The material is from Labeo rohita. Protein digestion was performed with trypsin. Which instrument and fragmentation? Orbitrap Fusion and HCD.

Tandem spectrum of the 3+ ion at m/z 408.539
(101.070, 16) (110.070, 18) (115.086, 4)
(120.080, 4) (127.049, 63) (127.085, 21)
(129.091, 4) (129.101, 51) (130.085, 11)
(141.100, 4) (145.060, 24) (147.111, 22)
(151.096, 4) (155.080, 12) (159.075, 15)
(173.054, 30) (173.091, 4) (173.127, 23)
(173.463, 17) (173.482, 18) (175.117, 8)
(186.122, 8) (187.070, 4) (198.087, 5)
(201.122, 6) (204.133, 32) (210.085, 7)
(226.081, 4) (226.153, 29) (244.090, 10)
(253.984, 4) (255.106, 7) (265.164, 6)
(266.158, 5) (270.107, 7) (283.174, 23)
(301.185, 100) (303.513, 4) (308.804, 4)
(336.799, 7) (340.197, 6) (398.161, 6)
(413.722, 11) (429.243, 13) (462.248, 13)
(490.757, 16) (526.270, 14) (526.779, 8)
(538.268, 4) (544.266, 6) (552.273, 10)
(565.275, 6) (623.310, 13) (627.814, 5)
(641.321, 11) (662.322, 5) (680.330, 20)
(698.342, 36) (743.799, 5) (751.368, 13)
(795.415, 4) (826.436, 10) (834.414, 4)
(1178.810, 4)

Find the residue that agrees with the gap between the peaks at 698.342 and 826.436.
The match is lysine (K): gap 128.094, residue mass 128.095.

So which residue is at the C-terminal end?
K = lysine.

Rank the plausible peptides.
GDAGPKGPDGAPGK
Match confidence: 99%
Close rivals: none found

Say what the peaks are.
147.111 = y_1 +K, 204.133 = y_2 +G, 301.185 = y_3 +P, 151.096 = y_3^2, 429.243 = y_5 +GA, 544.266 = y_6 +D, 641.321 = y_7 +P, 698.342 = y_8 +G, 826.436 = y_9 +K, 413.722 = y_9^2, 462.248 = y_10^2 +P, 490.757 = y_11^2 +G, 526.270 = y_12^2 +A, 173.054 = b_2 +GD, 244.090 = b_3 +A, 398.161 = b_5 +GP, 680.330 = b_8 +KGP, 129.101 = y_1-H2O, 130.085 = y_1-NH3, 186.122 = y_2-H2O, 283.174 = y_3-H2O, 623.310 = y_7-H2O, 226.081 = b_3-H2O, 662.322 = b_8-H2O, 145.060 = a_2, 127.085 = int(GP-CO), 155.080 = int(GP), 159.075 = int(DA-CO), 187.070 = int(DA), 226.153 = int(PK), 270.107 = int(GPD), 340.197 = int(GPKG), 552.273 = int(PKGPDG)